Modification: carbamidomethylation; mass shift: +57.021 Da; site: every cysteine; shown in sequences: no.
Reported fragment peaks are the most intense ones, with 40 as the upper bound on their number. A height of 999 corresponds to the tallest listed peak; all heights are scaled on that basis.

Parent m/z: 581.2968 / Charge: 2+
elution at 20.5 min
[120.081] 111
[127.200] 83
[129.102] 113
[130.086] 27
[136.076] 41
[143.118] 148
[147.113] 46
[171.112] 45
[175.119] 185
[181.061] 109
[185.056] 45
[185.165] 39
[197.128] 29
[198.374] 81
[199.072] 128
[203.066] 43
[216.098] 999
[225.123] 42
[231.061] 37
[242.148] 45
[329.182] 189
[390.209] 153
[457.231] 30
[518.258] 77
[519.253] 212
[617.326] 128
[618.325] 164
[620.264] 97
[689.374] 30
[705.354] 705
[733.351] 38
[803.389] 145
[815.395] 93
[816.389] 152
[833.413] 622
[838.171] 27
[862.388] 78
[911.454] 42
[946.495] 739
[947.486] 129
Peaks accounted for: y1 at 175.119, y3 at 390.209, y4 at 519.253, y5 at 618.325, y6 at 705.354, y7 at 833.413, y8 at 946.495, b2 at 216.098, b3 at 329.182, y7-H2O at 815.395, y7-NH3 at 816.389, b2-NH3 at 199.072, internal QL at 242.148
Call: SQLQSVESQR (confidence 0.99)
Modifications: none | Elemental formula: C46H80N16O19 | Mass error: +0.4 ppm | Share of listed intensity explained: 70% | Backbone bonds with an ion: 7 of 9 | Order not fixed by the main ion series: S1-Q2, S8-Q9

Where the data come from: The digestion used trypsin. Fragmented using HCD.